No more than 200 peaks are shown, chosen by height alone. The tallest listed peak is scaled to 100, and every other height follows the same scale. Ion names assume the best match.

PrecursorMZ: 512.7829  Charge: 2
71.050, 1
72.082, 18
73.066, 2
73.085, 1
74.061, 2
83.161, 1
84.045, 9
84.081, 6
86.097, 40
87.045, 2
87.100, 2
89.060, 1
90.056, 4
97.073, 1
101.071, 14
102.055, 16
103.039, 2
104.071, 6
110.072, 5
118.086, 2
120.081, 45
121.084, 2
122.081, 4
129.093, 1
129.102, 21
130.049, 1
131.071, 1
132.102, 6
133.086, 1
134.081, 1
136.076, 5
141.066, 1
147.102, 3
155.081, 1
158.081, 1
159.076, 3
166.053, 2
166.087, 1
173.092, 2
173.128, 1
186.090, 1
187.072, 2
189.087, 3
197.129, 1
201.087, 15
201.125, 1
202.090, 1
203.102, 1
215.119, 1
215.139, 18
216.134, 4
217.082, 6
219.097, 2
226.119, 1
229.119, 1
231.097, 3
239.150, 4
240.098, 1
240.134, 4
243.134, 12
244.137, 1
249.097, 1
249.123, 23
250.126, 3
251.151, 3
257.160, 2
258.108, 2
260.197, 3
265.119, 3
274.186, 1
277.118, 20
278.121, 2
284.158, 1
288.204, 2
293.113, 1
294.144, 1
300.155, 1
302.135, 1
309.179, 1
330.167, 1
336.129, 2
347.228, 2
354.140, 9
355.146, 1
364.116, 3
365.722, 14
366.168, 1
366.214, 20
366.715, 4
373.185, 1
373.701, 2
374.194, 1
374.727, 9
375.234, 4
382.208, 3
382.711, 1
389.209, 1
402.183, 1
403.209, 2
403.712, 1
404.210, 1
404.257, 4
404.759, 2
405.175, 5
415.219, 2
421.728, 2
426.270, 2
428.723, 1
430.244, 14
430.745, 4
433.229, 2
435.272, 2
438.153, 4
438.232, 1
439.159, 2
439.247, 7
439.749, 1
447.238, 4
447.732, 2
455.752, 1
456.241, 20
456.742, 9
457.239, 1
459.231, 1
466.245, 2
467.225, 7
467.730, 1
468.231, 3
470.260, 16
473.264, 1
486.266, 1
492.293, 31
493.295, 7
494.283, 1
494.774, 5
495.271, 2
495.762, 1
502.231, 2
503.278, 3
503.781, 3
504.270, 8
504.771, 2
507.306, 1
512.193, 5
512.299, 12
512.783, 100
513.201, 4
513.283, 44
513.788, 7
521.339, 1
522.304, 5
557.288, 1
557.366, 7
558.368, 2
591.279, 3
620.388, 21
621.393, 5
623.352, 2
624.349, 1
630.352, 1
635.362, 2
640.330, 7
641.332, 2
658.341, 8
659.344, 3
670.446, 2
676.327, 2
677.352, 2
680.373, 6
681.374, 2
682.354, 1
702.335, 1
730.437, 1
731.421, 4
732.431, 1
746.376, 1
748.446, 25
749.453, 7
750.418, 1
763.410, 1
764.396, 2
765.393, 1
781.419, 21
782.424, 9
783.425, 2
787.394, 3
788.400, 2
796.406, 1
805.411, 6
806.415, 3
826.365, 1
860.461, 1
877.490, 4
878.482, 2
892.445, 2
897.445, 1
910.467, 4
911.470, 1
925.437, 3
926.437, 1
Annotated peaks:
y1 132.102
y2 288.204
y3 435.272
y4 492.293
y5 620.388
y6 748.446
y6^2 374.727
y7 877.490
y7^2 439.247
b2 277.118
b3 405.175
b7^2 447.238
y6-NH3 731.421
y6-NH3^2 366.214
y7-NH3 860.461
y7-H2O^2 430.244
b7-H2O^2 438.232
a2 249.123
prec-H2O^2 503.781
prec-NH3^2 504.270
prec^2 512.783
internal-EQ-H2O 240.098
internal-QK 257.160
internal-EQ 258.108
E-H2O immonium 84.045
K-NH3 immonium 84.081
L/I immonium 86.097
Q immonium 101.071
E immonium 102.055
F immonium 120.081
L/I immonium M+1 87.100
F immonium M+1 121.084
a2 M+1 250.126
b2 M+1 278.121
y6-NH3^2 M+1 366.715
y7-H2O^2 M+1 430.745
y7^2 M+1 439.749
y4 M+1 493.295
prec-NH3^2 M+1 504.771
prec^2 M+1 513.283
prec^2 M+2 513.788
y5 M+1 621.393
y6-NH3 M+1 732.431
y6 M+1 749.453
Top hit: FEQKGFRL
Est. probability: 99%
Mods: none; Formula: C48H73N13O12; Monoisotopic mass: 1023.5502 Da; Precursor error: +1.1 ppm; Backbone bonds with an ion: 7 of 7
Further peaks fit a co-eluting peptide: SEHLPLSKL, charge 2, m/z 512.30; its peaks: b2 217.082, y2 260.197, y3 347.228, b3 354.140, b4 467.225, y5 557.366, y6 670.446, b7 764.396

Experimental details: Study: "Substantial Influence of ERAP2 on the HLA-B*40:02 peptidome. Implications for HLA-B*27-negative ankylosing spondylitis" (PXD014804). Sampled organism(s): Homo sapiens. The sample: strain: HMy2.C1R transfected with HLA-B*40:02; material: B lymphoblastoid cells; extract: HLA class I-bound peptides (W6/32 immunoaffinity, acid elution). Keep in mind that nobody digested this sample with a protease before measuring it. Instrument and fragmentation method: Q Exactive, HCD.